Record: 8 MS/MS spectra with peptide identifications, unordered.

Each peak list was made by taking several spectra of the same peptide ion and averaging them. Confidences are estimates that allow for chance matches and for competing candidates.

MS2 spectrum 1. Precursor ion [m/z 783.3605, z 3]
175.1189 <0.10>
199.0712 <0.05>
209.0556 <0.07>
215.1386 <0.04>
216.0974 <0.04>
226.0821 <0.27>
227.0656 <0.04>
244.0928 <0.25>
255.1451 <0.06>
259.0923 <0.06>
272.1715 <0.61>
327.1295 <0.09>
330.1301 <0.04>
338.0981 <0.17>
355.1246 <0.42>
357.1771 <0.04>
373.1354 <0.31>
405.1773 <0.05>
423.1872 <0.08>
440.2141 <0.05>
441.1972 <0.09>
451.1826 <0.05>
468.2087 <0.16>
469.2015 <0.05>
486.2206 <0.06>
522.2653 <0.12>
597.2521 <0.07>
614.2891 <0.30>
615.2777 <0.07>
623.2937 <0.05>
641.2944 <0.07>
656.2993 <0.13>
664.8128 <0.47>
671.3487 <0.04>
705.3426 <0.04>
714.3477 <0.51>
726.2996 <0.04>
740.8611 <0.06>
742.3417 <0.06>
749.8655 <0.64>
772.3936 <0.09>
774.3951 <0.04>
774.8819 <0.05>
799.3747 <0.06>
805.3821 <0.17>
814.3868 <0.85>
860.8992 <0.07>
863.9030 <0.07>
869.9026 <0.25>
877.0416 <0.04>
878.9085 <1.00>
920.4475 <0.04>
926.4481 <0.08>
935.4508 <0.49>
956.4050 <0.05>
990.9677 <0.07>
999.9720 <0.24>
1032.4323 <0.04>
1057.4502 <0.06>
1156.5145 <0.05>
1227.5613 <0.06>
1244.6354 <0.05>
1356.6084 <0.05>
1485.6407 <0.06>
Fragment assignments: y1+ +R at 175.12 | y2+ +P at 272.17 | y7+ at 671.35 | y8+ +T at 772.39 | y10++ +RD at 522.27 | y12++ +SD at 623.29 | b2+ +EN at 244.09 | b3+ +E at 373.14 | b4+ +L at 486.22 | y2-NH3+ at 255.15 | y12-H2O+ at 1227.56 | y12-H2O++ at 614.29 | b2-H2O+ at 226.08 | b2-NH3+ at 227.07 | b3-H2O+ at 355.12 | b4-H2O+ at 468.21 | b5-H2O+ at 597.25 | b6-H2O+ at 726.30 | a2+ at 216.10 | int NEL at 357.18
Possible sequences:
#1 ENELEEA(me3)VM(ox)SDRDTGAAAEPR (99%)
Order taken from the database: E1-N2, E5-M9, S10-D11, R12-D13, G15-E19

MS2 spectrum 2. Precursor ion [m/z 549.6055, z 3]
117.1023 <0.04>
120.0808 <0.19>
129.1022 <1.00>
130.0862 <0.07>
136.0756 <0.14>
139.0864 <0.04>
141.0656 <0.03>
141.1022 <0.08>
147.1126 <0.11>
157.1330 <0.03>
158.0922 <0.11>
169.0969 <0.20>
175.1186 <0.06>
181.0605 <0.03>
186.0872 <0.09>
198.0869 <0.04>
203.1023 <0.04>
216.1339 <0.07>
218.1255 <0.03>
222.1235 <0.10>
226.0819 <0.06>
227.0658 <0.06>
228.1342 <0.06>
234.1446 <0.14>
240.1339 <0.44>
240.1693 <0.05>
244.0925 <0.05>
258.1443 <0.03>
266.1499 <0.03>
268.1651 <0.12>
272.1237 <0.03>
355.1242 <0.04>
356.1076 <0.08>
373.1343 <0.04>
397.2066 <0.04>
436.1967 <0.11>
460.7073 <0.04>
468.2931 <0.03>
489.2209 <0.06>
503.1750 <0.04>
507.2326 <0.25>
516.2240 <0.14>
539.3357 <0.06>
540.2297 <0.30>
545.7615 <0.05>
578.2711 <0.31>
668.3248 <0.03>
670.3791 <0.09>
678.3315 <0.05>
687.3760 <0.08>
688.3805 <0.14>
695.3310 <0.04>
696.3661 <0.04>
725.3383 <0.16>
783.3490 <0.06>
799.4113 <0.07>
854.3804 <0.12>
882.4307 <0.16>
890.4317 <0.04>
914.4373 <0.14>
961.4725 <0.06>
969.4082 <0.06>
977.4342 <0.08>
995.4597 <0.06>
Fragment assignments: y1+ +K at 147.11 | y2+ +S at 234.14 | y3+ +Y at 397.21 | y6+ +EAA at 668.32 | y7+ +D at 783.35 | y8++ +H at 460.71 | y9+ +G at 977.43 | y9++ at 489.22 | y10++ +L at 545.76 | b6+ at 670.38 | y1-H2O+ at 129.10 | y1-NH3+ at 130.09 | y2-H2O+ at 216.13 | b2-H2O+ at 272.12 | b9-H2O+ at 961.47 | immonium Y at 136.08
Possible sequences:
#1 EK(diox)PAVLGHDEAAYSK (99%)
Order taken from the database: E1-V5, E10-A12

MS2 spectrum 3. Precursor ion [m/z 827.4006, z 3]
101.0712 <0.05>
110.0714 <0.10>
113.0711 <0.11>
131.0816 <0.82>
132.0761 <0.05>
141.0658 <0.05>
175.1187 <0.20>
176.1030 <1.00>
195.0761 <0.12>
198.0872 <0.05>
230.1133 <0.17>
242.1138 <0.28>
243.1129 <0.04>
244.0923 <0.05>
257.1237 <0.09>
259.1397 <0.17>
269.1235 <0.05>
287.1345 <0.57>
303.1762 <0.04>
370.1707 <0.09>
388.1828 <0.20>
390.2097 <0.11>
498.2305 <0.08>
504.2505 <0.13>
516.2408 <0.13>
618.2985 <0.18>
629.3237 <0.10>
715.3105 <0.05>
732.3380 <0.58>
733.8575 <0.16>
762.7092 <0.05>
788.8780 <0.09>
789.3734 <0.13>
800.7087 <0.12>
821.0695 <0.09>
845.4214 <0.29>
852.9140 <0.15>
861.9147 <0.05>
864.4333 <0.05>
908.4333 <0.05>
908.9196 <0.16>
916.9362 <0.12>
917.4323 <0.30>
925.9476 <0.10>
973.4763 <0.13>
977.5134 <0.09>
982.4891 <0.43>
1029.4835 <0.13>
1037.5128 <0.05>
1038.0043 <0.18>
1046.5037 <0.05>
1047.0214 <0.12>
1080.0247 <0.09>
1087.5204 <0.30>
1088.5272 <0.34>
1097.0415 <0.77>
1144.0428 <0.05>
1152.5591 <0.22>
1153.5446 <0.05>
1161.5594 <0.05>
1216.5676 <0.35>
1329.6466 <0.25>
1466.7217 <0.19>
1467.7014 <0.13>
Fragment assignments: y1+ +R at 175.12 | y2+ +Q at 303.18 | y3+ +S at 390.21 | y4+ +N at 504.25 | y5+ +N at 618.30 | y6+ +N at 732.34 | y7+ +I at 845.42 | y8+ +Q at 973.48 | y9+ +N at 1087.52 | y10+ +E at 1216.57 | y11+ +L at 1329.65 | y12+ +H at 1466.72 | y12++ at 733.86 | y14++ +QQ at 861.91 | y15++ +Q at 925.95 | y16++ +L at 982.49 | y17++ +Q at 1046.50 | y18++ +T at 1097.04 | b19++ at 1153.54 | y6-NH3+ at 715.31 | y13-H2O++ at 788.88 | y13-NH3++ at 789.37 | y14-H2O++ at 852.91 | y15-H2O++ at 916.94 | y15-NH3++ at 917.43 | y17-NH3++ at 1038.00 | y18-NH3++ at 1088.53 | y19-NH3++ at 1152.56 | int QT at 230.11 | int NQ at 243.11 | int EN at 244.09 | int QQ at 257.12 | immonium Q at 101.07 | immonium H at 110.07 | y17++ isotope at 1047.02 | y12+ isotope at 1467.70
Possible sequences:
#1 (cm)-TQTQLQQQHLENQINNNSQR (99%)
Order taken from the database: T1-Q2

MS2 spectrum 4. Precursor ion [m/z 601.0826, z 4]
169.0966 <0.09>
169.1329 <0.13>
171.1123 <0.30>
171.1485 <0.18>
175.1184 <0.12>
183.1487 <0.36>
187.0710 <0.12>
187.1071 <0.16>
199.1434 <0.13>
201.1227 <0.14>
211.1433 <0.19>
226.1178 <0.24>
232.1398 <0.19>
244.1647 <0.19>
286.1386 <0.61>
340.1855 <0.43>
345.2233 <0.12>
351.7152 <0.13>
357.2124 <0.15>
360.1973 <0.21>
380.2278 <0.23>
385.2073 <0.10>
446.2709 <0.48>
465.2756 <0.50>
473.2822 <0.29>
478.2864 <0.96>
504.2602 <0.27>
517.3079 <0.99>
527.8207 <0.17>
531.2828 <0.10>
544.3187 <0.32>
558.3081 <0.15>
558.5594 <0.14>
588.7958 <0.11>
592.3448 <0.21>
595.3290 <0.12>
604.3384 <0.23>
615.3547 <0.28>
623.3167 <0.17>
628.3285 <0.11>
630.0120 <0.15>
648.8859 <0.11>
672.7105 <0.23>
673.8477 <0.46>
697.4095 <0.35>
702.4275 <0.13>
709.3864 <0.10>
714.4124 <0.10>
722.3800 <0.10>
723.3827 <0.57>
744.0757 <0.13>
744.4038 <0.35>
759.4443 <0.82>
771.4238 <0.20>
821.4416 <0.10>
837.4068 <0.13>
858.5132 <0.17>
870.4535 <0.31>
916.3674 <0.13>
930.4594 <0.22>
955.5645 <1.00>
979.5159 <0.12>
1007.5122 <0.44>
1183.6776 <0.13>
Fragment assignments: y1+ +R at 175.12 | y2+ +G at 232.14 | y3+ +L at 345.22 | y4+ +T at 446.27 | y5+ +A at 517.31 | y20+++ at 744.40 | y20++++ at 558.56 | b2+ +GL at 171.11 | b3+ +D at 286.14 | b4+ +V at 385.21 | b6+ +KD at 628.33 | b8+ +LE at 870.45 | b9+ +H at 1007.51 | b9++ at 504.26 | b12++ +PIE at 673.85 | b13++ +V at 723.38 | b15++ +PV at 821.44 | a4+ at 357.21 | a9+ at 979.52 | int PIE at 340.19
Possible sequences:
#1 GLDVKDLEHPIEVPVGK(cm)ATLGR (99%)
Order taken from the database: G1-L2, K5-D6, L7-E8, P10-E12, P14-V15, G16-K17

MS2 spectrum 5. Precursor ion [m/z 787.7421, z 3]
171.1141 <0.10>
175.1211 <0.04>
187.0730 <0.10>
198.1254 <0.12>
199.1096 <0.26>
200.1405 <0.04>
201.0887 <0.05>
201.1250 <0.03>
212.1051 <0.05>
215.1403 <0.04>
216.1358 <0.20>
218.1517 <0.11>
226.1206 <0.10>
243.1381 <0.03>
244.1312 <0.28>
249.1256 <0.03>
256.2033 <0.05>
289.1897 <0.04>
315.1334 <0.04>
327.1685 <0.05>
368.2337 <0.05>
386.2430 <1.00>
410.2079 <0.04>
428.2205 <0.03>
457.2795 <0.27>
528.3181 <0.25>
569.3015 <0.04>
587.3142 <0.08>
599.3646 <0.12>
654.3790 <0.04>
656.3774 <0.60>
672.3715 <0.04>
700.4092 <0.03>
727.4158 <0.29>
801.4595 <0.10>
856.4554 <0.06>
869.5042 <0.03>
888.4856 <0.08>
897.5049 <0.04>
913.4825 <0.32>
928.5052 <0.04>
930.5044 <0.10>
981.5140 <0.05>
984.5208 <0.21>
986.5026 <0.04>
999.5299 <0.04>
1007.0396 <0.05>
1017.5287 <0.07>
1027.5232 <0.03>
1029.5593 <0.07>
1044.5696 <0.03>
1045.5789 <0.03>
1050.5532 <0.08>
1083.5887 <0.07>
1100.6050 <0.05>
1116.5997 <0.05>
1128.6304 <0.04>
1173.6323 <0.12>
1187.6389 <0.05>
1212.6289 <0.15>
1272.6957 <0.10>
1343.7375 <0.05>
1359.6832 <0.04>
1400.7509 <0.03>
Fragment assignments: y2+ +AK at 218.15 | y3+ +A at 289.19 | y4+ +P at 386.24 | y5+ +A at 457.28 | y6+ +A at 528.32 | y8+ +GA at 656.38 | y9+ +A at 727.42 | y10+ +E at 856.46 | y11+ +G at 913.48 | y12+ +A at 984.52 | y13+ +V at 1083.59 | y14+ +E at 1212.63 | y2-H2O+ at 200.14 | y2-NH3+ at 201.13 | y4-H2O+ at 368.23 | b4-H2O+ at 327.17 | int VA at 171.11 | int GE at 187.07 | int EA at 201.09 | int GEAG at 315.13
Possible sequences:
#1 VSTGS(gg)LIMVFEVAGEAGAAAPAAK (98%)
Order taken from the database: V1-F10, G17-A18, A23-K24

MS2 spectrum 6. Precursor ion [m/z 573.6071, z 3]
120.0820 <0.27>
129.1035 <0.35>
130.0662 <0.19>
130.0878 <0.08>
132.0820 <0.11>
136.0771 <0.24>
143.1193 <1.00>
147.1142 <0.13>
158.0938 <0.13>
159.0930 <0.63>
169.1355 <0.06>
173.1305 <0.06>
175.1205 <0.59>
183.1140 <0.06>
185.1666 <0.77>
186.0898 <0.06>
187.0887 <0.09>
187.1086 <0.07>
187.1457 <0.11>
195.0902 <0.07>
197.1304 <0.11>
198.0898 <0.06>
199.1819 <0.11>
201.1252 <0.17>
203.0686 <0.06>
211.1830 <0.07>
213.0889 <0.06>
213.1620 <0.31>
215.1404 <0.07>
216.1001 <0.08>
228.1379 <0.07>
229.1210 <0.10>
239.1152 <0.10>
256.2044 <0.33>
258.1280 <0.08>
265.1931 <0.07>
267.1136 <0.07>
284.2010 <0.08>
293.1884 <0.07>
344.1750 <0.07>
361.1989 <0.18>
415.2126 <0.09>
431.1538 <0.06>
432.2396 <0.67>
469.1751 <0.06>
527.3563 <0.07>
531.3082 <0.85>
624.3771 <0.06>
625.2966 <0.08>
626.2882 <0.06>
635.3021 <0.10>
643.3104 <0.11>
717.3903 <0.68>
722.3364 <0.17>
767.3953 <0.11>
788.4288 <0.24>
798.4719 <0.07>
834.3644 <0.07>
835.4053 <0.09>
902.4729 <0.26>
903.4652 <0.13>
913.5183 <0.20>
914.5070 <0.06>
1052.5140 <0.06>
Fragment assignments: y1+ +R at 175.12 | y2+ +W at 361.20 | y3+ +A at 432.24 | y4+ +V at 531.31 | y5+ +W at 717.39 | y6+ +A at 788.43 | y7+ +N at 902.47 | b2+ +IV at 213.16 | b7+ at 643.31 | y1-NH3+ at 158.09 | y2-NH3+ at 344.18 | b7-H2O+ at 625.30 | b7-NH3+ at 626.29 | a2+ at 185.17 | int NA at 186.09 | int VS at 187.11 | int SD at 203.07 | int AW at 258.13 | immonium W at 159.09 | y7+ isotope at 903.47
Possible sequences:
#1 IVSDGNGM(carb)NAWVAWR (99%)
Order taken from the database: I1-V2, S3-G7

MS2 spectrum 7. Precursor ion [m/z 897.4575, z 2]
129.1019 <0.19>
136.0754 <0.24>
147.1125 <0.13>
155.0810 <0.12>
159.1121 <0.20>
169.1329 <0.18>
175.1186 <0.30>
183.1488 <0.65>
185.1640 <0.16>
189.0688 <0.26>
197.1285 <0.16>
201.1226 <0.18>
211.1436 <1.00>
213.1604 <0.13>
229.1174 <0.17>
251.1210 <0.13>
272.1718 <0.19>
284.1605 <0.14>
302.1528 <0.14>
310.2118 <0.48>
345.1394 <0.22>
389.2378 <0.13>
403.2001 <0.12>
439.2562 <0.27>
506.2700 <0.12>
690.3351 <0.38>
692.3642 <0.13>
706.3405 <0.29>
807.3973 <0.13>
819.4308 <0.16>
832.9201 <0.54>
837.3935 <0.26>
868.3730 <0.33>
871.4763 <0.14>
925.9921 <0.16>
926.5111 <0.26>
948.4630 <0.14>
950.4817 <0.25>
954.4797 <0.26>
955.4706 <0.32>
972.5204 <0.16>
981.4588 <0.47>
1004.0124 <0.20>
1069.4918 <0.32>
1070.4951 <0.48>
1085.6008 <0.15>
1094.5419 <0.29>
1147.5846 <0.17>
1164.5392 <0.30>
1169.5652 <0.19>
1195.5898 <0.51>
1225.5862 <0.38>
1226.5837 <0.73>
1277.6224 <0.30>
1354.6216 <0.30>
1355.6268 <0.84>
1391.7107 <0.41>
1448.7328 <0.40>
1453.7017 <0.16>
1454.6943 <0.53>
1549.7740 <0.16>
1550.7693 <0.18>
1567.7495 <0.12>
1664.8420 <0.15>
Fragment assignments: y1+ +R at 175.12 | y2+ +P at 272.17 | y4+ +SF at 506.27 | y12+ at 1391.71 | b2+ +GM at 189.07 | b3+ +L at 302.15 | b4+ +T at 403.20
Possible sequences:
#1 GMLTGPVTILC(ox)WSFPR (90%)
Order taken from the database: G1-M2, G5-W12, S13-F14

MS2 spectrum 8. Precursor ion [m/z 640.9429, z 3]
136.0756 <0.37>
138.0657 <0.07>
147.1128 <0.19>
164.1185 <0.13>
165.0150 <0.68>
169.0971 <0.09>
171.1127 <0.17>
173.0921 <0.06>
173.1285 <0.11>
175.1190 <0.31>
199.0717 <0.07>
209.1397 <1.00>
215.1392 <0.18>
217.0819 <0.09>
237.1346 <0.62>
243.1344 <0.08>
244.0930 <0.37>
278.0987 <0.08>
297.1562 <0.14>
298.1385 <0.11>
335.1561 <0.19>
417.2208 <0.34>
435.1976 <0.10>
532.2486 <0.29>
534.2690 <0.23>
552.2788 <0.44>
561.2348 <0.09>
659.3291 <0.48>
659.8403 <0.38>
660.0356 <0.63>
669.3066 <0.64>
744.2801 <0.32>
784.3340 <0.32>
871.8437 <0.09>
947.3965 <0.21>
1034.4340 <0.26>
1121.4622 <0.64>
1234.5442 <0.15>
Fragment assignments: y1+ +R at 175.12 | y3+ +NQ at 417.22 | y4+ +D at 532.25 | y5+ +H at 669.31 | y5++ at 335.16 | y6+ +D at 784.33 | y7+ +Y at 947.40 | y8+ +S at 1034.43 | y9+ +S at 1121.46 | y9++ at 561.23 | y10+ +I at 1234.54 | b2+ +HV at 237.13 | b5+ +DTV at 552.28 | b4-H2O+ at 435.20 | b5-H2O+ at 534.27 | a2+ at 209.14 | int DT-H2O at 199.07 | int DT at 217.08 | immonium Y at 136.08
Possible sequences:
#1 HVDTVC(diox)ISSYDHDNQR (99%)
Order taken from the database: H1-V2, D3-V5, N14-Q15

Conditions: Organism of origin: Escherichia coli. Method used for fragmentation: HCD.